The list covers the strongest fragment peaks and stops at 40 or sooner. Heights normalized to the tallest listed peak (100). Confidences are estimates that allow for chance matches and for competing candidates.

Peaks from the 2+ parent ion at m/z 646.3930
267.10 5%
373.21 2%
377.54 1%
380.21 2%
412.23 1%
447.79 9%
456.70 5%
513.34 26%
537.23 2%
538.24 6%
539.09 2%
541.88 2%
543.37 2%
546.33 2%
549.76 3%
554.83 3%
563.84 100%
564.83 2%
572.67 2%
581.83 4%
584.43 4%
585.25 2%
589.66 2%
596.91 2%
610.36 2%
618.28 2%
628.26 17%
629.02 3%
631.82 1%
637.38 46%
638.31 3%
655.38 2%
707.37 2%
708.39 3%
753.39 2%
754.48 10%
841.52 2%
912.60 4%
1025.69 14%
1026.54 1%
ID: [TMT6plex]-AGLLAVSALTF
Probability: 0.99
Elemental formula: C58[13C]4H103N12[15N]O16
Calculated monoisotopic mass: 1290.7750 Da
Precursor mass error: -2.8 ppm
Matched intensity: 19%
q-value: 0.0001
From protein: Succinate dehydrogenase [ubiquinone] cytochrome b small subunit, mitochondrial (Sdhd, Q6PCT8)
Location: 126-136
Measured neutral mass: 1290.771 Da
Residues the ladder does not order: A1-L4, T10-F11
Ion assignments: 267.10 is y2 +TF; 380.21 is y3 +L; 538.24 is y5 +SA; 708.39 is y7 +AV; 584.43 is b4; 655.38 is b5 +A; 754.48 is b6 +V; 841.52 is b7 +S; 912.60 is b8 +A; 1025.69 is b9 +L; 539.09 is y5 M+1; 585.25 is b4 M+1; 1026.54 is b9 M+1

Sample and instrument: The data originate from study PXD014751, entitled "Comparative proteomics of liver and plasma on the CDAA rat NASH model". The sample was prepared from Rattus norvegicus. Recorded for this sample: strain: Han Wistar (RjHan:WI); time: 12 weeks on diet; diet: CDAA and CSAA animals mixed in one TMT plex. The protease here was trypsin. Spectra from Orbitrap Fusion Lumos, fragmentation method CID. Fragment m/z values are accurate only to about 0.5.